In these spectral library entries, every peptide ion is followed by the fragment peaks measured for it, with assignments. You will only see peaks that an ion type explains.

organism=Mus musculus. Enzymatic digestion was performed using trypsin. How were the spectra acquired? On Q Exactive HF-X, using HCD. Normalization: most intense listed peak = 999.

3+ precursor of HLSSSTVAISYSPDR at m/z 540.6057
136.08=743 "immonium Y", 175.12=650 "y(1)", 251.15=225 "b(2)", 347.68=132 "b(7)-18^2", 370.17=146 "y(3)-17"
387.20=198 "y(3)", 474.23=363 "y(4)", 494.23=56 "b(5)-18", 595.28=369 "b(6)-18", 613.29=368 "b(6)"
637.29=432 "y(5)", 694.35=165 "b(7)-18", 712.36=286 "b(7)", 724.33=999 "y(6)", 783.40=350 "b(8)"
837.41=250 "y(7)", 908.45=176 "y(8)", 965.50=47 "b(10)-18"
Assignment confidence: very high, 99%

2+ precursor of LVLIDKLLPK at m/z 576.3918
84.08=162 "immonium K-17", 86.10=999 "immonium L/I", 129.10=303 "y(1)-18", 185.16=789 "a(2)", 199.18=129 "int LI-28"
213.16=552 "b(2)", 226.16=72 "y(2)-18", 227.18=58 "int LI", 244.17=373 "y(2)", 326.24=107 "b(3)"
342.20=30 "int LID", 413.77=34 "y(7)^2", 470.31=249 "y(8)^2", 519.85=55 "y(9)^2", 598.43=46 "y(5)"
682.46=21 "b(6)", 713.46=138 "y(6)", 795.54=49 "b(7)", 826.54=146 "y(7)", 908.62=30 "b(8)"
939.63=218 "y(8)"
Assignment confidence: very high, 99%

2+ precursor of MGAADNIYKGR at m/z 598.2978
84.08=999 "immonium K-17", 86.10=772 "immonium L/I", 104.05=789 "immonium M", 175.12=575 "y(1)", 189.07=789 "b(2)"
232.14=433 "y(2)", 260.11=672 "b(3)", 360.24=287 "y(3)", 523.30=596 "y(4)", 636.38=217 "y(5)"
750.43=431 "y(6)", 865.45=521 "y(7)", 936.49=402 "y(8)", 1064.54=374 "y(10)"
Assignment confidence: very high, 99%